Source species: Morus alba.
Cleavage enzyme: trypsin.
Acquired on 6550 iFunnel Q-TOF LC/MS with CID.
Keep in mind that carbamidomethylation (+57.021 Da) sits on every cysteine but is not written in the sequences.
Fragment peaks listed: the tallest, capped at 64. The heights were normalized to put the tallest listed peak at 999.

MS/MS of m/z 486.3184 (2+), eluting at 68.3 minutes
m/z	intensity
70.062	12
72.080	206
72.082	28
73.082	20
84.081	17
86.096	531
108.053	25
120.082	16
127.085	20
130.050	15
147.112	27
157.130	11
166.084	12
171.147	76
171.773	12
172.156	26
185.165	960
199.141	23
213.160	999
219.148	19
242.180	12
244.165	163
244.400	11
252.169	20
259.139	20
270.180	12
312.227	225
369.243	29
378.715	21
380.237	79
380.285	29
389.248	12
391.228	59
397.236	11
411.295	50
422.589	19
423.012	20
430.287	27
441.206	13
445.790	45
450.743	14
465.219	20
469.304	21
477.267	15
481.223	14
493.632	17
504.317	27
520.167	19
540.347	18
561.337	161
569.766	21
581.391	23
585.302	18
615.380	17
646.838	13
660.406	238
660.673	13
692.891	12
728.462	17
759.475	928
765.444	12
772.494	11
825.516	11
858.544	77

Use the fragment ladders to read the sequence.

The precursor sits at m/z 486.3184 with charge 2+, so the neutral mass is 970.622 Da.

Reading the y ions from the C-terminus, with water plus a proton (19.018) as the start:
y1 147.112: +128.094 = K
y2 244.165: +97.053 = P
y3 391.228: +147.063 = F
y4 504.317: +113.089 = L/I
y5 561.337: +57.020 = G
y6 660.406: +99.069 = V
y7 759.475: +99.069 = V
y8 858.544: +99.069 = V
Gap from the last y ion to MH+: 113.09 = L/I

b series read N-terminus first; origin at a proton (1.007):
b2 213.160: +212.153 = a gap that may be L/I + V (this step gives no order)
b3 312.227: +99.067 = V
b4 411.295: +99.068 = V
b6 581.391: +170.096 = a gap that may be A + V, or G + L/I (this step gives no order)
b7 728.462: +147.071 = F
b8 825.516: +97.054 = P
Going from the last b ion to the whole peptide (MH+ minus water): 128.10 = K

The peptide in the match is IVVVGIFPK, at 970.622 Da by calculation. The mass differences alone cannot distinguish L from I.

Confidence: confident
Peaks accounted for: {"y1": 147.11, "y2": 244.17, "y3": 391.23, "y4": 504.32, "y5": 561.34, "y6": 660.41, "y7": 759.48, "y7^2+": 380.24, "y8": 858.54, "b2": 213.16, "b3": 312.23, "b4": 411.30, "b6": 581.39, "b7": 728.46, "b8": 825.52, "a2": 185.17, "internal-VGI": 270.18, "V immonium": 72.08, "K-NH3 immonium": 84.08, "L/I immonium": 86.10, "F immonium": 120.08, "V immonium 13C": 73.08}